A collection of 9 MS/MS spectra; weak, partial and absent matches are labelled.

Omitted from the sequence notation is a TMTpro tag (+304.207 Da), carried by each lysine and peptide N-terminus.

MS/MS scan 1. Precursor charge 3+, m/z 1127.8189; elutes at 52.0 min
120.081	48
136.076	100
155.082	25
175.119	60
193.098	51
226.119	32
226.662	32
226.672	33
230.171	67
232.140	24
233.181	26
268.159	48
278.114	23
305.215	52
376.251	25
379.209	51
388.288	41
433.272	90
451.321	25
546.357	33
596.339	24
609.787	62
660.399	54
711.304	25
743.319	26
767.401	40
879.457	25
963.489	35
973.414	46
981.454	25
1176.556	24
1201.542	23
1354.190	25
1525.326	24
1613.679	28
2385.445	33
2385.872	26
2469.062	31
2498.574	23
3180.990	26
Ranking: {"GAYGGGYGGYDDYNGYNDGYGFGSDRFGR": "90%"}
Theoretical neutral mass: 3380.4356 Da | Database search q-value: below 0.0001 | Species: Homo sapiens
Interpreted peaks: 175.119 is y1; 232.140 is y2; 379.209 is y3; 268.159 is y4 2+; 609.787 is y11 2+; 433.272 is b2; 596.339 is b3; 767.401 is b6; 981.454 is y9-NH3; 1201.542 is y11-NH3; 278.114 is internal YGG; 120.081 is Imm-F; 136.076 is Imm-Y; 305.215 is intact tag

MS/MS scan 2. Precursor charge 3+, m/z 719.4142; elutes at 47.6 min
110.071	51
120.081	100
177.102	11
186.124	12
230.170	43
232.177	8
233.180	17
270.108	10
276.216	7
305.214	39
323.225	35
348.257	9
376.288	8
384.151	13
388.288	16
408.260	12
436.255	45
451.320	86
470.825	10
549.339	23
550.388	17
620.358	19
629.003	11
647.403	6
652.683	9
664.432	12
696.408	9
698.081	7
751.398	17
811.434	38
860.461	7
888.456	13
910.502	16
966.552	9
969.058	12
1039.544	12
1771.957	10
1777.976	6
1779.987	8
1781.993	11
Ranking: {"MIFDVESM(+15.99)KK": "99%"}
Theoretical neutral mass: 2155.2203 Da | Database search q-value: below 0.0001 | Species: Homo sapiens
Interpreted peaks: 451.320 is y1; 436.255 is b1; 549.339 is b2; 696.408 is b3; 811.434 is b4; 910.502 is b5; 1039.544 is b6; 408.260 is a1; 698.081 is prec-CH4SO 3+; 120.081 is Imm-F; 305.214 is intact tag

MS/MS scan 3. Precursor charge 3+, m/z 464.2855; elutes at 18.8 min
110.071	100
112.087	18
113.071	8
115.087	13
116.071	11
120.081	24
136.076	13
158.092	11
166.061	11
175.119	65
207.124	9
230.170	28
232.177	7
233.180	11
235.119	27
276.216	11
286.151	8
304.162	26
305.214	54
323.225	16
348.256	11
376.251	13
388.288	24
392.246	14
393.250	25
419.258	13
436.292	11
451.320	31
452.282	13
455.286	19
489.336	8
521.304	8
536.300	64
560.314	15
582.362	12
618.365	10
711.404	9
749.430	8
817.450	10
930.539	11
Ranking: {"RISAVSVAQR": "80%", "RISAVSLANR": "5%"}
Different peptides fit this precursor.
Interpreted peaks under the best match: 175.119 is y1; 560.314 is y5; 817.450 is y8; 930.539 is y9; 158.092 is y1-NH3; 286.151 is y2-NH3; 112.087 is Imm-R-NH3; 305.214 is intact tag

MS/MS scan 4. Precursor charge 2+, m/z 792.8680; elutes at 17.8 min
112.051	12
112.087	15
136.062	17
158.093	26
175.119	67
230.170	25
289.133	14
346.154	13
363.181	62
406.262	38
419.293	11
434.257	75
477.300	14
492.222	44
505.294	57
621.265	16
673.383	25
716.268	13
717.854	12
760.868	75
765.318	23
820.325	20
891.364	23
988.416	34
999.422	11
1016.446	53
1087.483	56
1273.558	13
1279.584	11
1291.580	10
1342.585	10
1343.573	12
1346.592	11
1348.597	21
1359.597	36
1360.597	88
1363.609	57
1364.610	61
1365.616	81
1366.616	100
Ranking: {"EAPAM(+15.99)GSEEGMR": "99%"}
Theoretical neutral mass: 1583.7244 Da | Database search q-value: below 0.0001 | Species: Homo sapiens
Interpreted peaks: 175.119 is y1; 363.181 is y3; 492.222 is y4; 621.265 is y5; 765.318 is y7; 434.257 is b1; 505.294 is b2; 673.383 is b4; 1279.584 is b10; 158.093 is y1-NH3; 289.133 is y2-NH3; 346.154 is y3-NH3; 1016.446 is y10-CH4SO; 1087.483 is y11-CH4SO; 406.262 is a1; 477.300 is a2; 760.868 is prec-CH4SO 2+; 112.087 is Imm-R-NH3

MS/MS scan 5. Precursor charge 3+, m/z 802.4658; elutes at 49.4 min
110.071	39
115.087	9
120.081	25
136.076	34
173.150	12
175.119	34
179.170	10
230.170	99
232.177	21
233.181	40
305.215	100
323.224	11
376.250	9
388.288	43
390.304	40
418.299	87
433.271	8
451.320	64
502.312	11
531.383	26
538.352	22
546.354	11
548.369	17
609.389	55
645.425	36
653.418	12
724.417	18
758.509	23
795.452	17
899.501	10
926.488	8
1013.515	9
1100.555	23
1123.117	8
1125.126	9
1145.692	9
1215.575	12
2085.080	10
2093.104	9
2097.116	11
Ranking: {"LLNLKDSSMADASK": "99%"}
Theoretical neutral mass: 2404.3817 Da | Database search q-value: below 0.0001 | Species: Homo sapiens
Interpreted peaks: 451.320 is y1; 538.352 is y2; 609.389 is y3; 724.417 is y4; 795.452 is y5; 926.488 is y6; 1100.555 is y8; 1215.575 is y9; 418.299 is b1; 531.383 is b2; 645.425 is b3; 758.509 is b4; 653.418 is b6 2+; 390.304 is a1; 305.215 is intact tag

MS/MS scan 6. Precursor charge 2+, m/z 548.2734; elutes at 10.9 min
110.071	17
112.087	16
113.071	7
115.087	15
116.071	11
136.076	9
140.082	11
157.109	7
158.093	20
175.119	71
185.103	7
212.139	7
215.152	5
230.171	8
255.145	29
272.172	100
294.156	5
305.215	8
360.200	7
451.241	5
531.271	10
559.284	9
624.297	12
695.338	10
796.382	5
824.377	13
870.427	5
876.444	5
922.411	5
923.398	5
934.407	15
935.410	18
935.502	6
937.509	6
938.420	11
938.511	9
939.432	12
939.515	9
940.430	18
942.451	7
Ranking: {"CESAEPR": "99%"}
Theoretical neutral mass: 1094.5351 Da | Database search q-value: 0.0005 | Species: Homo sapiens
Interpreted peaks: 175.119 is y1; 272.172 is y2; 559.284 is y5; 624.297 is b3; 695.338 is b4; 824.377 is b5; 157.109 is y1-H2O; 158.093 is y1-NH3; 255.145 is y2-NH3; 796.382 is a5; 112.087 is Imm-R-NH3; 305.215 is intact tag

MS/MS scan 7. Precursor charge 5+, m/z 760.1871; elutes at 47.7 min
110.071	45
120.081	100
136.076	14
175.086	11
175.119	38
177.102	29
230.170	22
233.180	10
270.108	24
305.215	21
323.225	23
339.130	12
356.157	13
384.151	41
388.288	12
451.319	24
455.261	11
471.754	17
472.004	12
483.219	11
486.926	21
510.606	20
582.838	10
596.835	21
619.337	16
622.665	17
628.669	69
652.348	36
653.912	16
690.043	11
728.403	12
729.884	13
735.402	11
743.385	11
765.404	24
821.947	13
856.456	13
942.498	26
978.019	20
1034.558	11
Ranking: {"HTM(+15.99)DGPRQDATLDEEEDMVIIYNRVPK": "40%", "HTMDGPRQDATLDEEEDM(+15.99)VIIYNRVPK": "20%"}
Positional isomers that this scan does not fully resolve.
Interpreted peaks under the best match: 451.319 is y1; 653.912 is y8 2+; 110.071 is Imm-H; 136.076 is Imm-Y; 305.215 is intact tag

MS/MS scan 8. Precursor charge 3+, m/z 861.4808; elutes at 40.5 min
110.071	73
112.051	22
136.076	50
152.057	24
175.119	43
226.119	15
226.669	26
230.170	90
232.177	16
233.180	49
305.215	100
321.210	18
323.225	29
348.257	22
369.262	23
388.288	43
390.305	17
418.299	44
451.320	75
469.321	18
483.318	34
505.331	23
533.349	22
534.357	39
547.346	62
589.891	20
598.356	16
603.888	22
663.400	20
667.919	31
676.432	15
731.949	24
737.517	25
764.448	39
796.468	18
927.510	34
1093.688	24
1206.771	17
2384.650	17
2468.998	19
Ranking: {"KVEQLQQEYTEM(+15.99)K": "99%"}
Theoretical neutral mass: 2581.4243 Da | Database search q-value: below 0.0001 | Species: Homo sapiens
Interpreted peaks: 451.320 is y1; 598.356 is y2; 737.517 is b1; 369.262 is b1 2+; 483.318 is b3 2+; 1093.688 is b4; 547.346 is b4 2+; 1206.771 is b5; 603.888 is b5 2+; 667.919 is b6 2+; 731.949 is b7 2+; 796.468 is b8 2+; 534.357 is y2-CH4SO; 663.400 is y3-CH4SO; 764.448 is y4-CH4SO; 927.510 is y5-CH4SO; 136.076 is Imm-Y; 305.215 is intact tag

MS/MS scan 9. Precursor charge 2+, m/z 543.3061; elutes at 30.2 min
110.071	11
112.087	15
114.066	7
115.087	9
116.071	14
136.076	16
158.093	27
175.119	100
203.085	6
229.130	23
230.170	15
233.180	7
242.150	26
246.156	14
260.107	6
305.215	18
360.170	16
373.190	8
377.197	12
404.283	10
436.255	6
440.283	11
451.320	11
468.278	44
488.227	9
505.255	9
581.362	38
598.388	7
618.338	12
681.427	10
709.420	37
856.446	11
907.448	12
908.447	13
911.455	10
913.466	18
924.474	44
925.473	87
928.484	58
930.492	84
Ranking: {"YAAVCVR": "75%"}
Interpreted peaks: 175.119 is y1; 377.197 is y3; 618.338 is y6; 468.278 is b1; 709.420 is b4; 158.093 is y1-NH3; 360.170 is y3-NH3; 440.283 is a1; 681.427 is a4; 242.150 is internal AAV; 373.190 is internal AVCV; 112.087 is Imm-R-NH3; 136.076 is Imm-Y; 305.215 is intact tag

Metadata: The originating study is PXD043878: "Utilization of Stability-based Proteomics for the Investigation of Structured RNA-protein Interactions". The analysed material came from Homo sapiens. Experimental condition: strain: LNCaP; material: nuclear lysate. Digestion of the proteins employed trypsin. The peptide ions were fragmented by HCD; the mass spectrometer was Orbitrap Exploris 480.